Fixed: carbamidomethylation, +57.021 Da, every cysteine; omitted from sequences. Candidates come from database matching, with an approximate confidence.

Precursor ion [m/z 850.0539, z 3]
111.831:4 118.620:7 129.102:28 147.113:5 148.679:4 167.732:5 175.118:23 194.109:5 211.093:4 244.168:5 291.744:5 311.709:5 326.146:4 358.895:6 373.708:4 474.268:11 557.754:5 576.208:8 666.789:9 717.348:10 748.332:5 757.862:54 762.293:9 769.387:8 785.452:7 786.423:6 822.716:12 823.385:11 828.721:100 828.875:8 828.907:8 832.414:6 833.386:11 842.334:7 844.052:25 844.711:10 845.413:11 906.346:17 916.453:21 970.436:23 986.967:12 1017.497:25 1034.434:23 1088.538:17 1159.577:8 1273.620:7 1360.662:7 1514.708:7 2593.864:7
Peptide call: (ac)-M(ox)DRDWGSKPGSGGAATAQNEAIDR
Estimated confidence: 99%
Intensity explained: 68%; Bonds covered: 15 of 23; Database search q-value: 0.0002; Precursor neutral mass: 2547.140 Da
Ion assignments:
mz,ion
175.118,y1
474.268,y4
717.348,y6
845.413,y7
916.453,y8
1017.497,y9
1088.538,y10
1159.577,y11
1273.620,y13
1360.662,y14
1514.708,y16
757.862,y16(2+)
986.967,y20(2+)
576.208,b4
762.293,b5
906.346,b7
1034.434,b8
666.789,b12(2+)
970.436,b8-CH4SO
828.721,precursor-CH4SO(3+)
844.052,precursor-H2O(3+)

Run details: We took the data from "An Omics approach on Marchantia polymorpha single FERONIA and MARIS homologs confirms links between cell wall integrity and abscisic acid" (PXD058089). The sample was prepared from Marchantia polymorpha. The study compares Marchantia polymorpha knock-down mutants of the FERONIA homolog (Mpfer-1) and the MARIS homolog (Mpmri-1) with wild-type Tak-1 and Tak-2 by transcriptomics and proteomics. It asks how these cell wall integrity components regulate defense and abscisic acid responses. Experimental condition: run type: fraction series; material: thallus with rhizoids; pooled conditions: Tak-1, Tak-2, Mpfer-1, Mpmri-1; extract: strong cation exchange fractionation; fraction: SCX fraction 7. Protease: trypsin. MS/MS on Q Exactive Plus, fragmentation by HCD.